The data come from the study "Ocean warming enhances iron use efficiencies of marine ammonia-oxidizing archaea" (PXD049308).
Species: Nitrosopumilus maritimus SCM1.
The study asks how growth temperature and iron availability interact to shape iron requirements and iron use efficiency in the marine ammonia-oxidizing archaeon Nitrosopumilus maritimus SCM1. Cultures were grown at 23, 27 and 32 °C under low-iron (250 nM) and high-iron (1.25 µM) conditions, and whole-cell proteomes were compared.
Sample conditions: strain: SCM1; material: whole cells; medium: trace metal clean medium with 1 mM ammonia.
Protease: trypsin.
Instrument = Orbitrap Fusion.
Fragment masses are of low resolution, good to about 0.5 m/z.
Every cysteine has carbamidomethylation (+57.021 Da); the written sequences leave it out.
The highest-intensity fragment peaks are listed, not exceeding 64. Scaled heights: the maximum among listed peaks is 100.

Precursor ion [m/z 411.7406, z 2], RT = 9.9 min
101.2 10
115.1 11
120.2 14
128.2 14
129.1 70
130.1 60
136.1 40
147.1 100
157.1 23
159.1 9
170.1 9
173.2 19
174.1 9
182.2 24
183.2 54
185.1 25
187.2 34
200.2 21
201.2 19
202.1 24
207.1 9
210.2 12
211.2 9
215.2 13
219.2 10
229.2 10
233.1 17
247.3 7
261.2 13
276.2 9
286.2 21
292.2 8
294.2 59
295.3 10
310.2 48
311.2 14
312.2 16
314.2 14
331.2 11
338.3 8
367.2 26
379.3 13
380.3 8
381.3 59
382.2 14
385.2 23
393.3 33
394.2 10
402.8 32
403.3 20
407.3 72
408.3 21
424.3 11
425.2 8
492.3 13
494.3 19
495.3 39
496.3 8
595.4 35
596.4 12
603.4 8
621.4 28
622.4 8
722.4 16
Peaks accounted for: 147.1 y(1)+ +K, 310.2 y(2)+ +Y, 381.3 y(3)+ +A, 494.3 y(4)+ +I, 595.4 y(5)+ +T, 129.1 y(1)-H2O+, 292.2 y(2)-H2O+, 210.2 b(2)-H2O+, 312.2 b(3)-NH3+, 424.3 b(4)-H2O+, 495.3 b(5)-H2O+, 101.2 a(1)+, 200.2 a(2)+, 402.8 precursor-H2O++, 136.1 Y immonium, 382.2 y(3)+ M+1, 596.4 y(5)+ M+1
Match: QVTIAYK
Estimated confidence: almost certain, 98%
Lower-ranked matches: -
Chemical formula: C38H63N9O11
Theoretical neutral mass: 821.4647 Da
Precursor mass error: +2.4 ppm
Explained intensity: 38%
Cleavages seen: 5 of 6
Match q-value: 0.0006
Protein: Putative [LysW]-lysine/[LysW]-ornithine hydrolase (lysK, A9A1L3)
Location: 156-162
Organism: Nitrosopumilus maritimus
Precursor neutral mass: 821.467 Da
Stretches of unproven order: Q1-V2